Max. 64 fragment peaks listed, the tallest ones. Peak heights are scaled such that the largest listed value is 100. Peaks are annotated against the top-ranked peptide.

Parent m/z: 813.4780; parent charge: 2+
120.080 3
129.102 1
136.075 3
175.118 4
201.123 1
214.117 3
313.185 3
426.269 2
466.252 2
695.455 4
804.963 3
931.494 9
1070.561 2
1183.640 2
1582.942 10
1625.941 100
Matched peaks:
m/z 175.12: y1
m/z 931.49: y8
m/z 466.25: y8²⁺
m/z 214.12: b2
m/z 313.19: b3
m/z 426.27: b4
m/z 695.46: b6
m/z 1070.56: y9-NH3
m/z 804.96: precursor-NH3²⁺
m/z 1625.94: precursor
m/z 136.08: immonium Y
First choice: (+43.01)-GLVLLRPPASLQYR (very weak, 35%)

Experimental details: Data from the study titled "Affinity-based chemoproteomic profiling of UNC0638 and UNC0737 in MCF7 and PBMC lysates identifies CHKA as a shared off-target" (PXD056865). The analysed material came from Homo sapiens. Affinity-based chemoproteomics was used to find protein targets of the G9a/GLP inhibitor UNC0638 and its inactive control UNC0737. A biotinylated UNC0638 analogue on streptavidin beads enriched binders from MCF7 or PBMC lysates pre-incubated with DMSO, UNC0638 or UNC0737 as competitors. For digestion, trypsin was used. The measurements were made on Q Exactive. The software merged each recognised isotope cluster into one peak at charge 1.